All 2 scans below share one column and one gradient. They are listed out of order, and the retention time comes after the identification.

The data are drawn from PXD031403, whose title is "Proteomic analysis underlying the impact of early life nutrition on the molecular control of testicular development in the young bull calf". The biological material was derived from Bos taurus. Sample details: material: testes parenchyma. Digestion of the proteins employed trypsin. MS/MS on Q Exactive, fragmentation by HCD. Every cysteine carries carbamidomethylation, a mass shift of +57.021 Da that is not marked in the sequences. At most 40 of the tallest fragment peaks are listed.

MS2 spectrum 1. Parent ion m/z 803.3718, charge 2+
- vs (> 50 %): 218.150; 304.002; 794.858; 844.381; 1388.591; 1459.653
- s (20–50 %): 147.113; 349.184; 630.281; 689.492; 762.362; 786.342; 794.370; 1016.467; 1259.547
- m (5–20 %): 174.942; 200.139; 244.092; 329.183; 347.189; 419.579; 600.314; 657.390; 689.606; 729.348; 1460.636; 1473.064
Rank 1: RVTNEEDATNEEAK
Assignment confidence: very high
Peaks accounted for: y1 (147.113), y2-18 (200.139), y2 (218.150), int. NE (244.092), y3-18 (329.183), y3 (347.189), b5 (600.314), b11^2 (630.281), b6 (729.348), y7 (762.362), p-18^2 (794.370), p-17^2 (794.858), b7 (844.381), b9 (1016.467), b11 (1259.547), b12 (1388.591), b13 (1459.653)
Recorded at 15.8 min

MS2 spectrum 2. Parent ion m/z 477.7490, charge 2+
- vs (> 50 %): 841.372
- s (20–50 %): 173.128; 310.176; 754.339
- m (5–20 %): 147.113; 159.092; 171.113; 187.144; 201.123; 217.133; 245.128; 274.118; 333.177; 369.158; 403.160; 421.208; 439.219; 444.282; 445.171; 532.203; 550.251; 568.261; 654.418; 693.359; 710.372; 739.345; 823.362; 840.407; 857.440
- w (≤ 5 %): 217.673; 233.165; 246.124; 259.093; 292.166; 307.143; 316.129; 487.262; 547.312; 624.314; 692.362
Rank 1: PFYTIGEK
Assignment confidence: very high
Peaks accounted for: y1 (147.113), a2 (217.133), b2 (245.128), y3 (333.177), y5 (547.312), y6-18 (692.362), y6 (710.372), y7-17 (840.407), y7 (857.440)
Recorded at 49.7 min